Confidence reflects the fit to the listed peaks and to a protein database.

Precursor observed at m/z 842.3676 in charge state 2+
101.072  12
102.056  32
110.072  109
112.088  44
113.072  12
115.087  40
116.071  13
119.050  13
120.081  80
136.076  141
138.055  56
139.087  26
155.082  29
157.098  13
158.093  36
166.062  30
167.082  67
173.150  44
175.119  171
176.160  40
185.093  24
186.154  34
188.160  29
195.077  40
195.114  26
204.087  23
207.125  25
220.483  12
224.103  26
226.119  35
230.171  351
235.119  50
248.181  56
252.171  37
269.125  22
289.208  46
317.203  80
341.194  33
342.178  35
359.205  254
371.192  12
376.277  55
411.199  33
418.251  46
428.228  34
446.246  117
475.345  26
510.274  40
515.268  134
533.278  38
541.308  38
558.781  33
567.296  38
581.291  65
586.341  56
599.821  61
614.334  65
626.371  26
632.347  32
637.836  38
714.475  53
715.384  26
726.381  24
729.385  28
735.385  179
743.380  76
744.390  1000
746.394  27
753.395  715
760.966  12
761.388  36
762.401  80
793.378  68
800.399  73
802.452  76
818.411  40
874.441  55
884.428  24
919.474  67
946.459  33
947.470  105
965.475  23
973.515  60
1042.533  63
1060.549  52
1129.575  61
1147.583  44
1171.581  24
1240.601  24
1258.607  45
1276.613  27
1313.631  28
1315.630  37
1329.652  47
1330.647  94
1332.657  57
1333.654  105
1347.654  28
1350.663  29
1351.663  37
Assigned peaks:
175.119 y1
359.205 y3
317.203 b1
446.246 b2
158.093 y1-NH3
341.194 y3-H2O
342.178 y3-NH3
541.308 y5-H3PO4
874.441 y8-H3PO4
973.515 y9-H3PO4
428.228 b2-H2O
515.268 b3-H3PO4
614.334 b4-H3PO4
743.380 b5-H3PO4
800.399 b6-H3PO4
947.470 b7-H3PO4
1060.549 b8-H3PO4
289.208 a1
418.251 a2
793.378 precursor-H3PO4^2
102.056 imm E
112.088 imm R-NH3
120.081 imm F
230.171 whole tag
Match: (+229.16)-SES(+79.97)VEGFLS(+79.97)PSR - near certain, 98%
Bonds covered: 4 of 11 | From protein: Calmodulin-regulated spectrin-associated protein 2 (Camsap2, Q8C1B1) | Residues: 1283-1294 | Organism: Mus musculus | Neutral mass: 1682.721 Da | Order not shown by the fragments: S3-S9, P10-S11

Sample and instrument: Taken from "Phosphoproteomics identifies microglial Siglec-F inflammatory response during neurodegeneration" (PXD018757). The sample was sourced from Mus musculus. Recorded for this sample: method: TMT labelled, phosphopeptide enrichment, LC-MS/MS. Digest: trypsin. Tandem mass spectra were obtained by HCD.